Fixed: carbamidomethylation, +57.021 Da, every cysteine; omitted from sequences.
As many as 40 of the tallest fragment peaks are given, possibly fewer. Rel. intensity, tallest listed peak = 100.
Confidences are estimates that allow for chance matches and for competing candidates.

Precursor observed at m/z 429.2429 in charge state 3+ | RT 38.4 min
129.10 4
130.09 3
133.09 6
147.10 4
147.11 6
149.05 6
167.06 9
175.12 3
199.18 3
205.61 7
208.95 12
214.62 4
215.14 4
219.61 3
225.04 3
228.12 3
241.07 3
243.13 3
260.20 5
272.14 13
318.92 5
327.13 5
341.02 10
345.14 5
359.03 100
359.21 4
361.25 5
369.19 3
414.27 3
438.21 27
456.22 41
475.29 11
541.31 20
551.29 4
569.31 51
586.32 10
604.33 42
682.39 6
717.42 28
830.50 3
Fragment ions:
y1 147.11
y2 260.20
y3 361.25
y4 475.29
y5 604.33
y6 717.42
y6(2+) 359.21
y7 830.50
b2 272.14
b3 369.19
b4 456.22
b5 569.31
b6 682.39
y1-H2O 129.10
y1-NH3 130.09
y5-H2O 586.32
b4-H2O 438.21
b4-H2O(2+) 219.61
b5-H2O 551.29
a5 541.31
int. TL 215.14
int. LE 243.13
int. ENT-H2O 327.13
int. ENT 345.14
Best match: RDPSLLENTLK (99%)
Modified residues: none | Chemical formula: C55H96N16O19 | Monoisotopic mass: 1284.7038 Da | Mass error: +2.4 ppm | Share of listed intensity explained: 63% | Species: Homo sapiens | Neutral mass: 1284.707 Da | Order not fixed by the main ion series: R1-D2

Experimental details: The sample was sourced from Homo sapiens. Fragmentation method: HCD.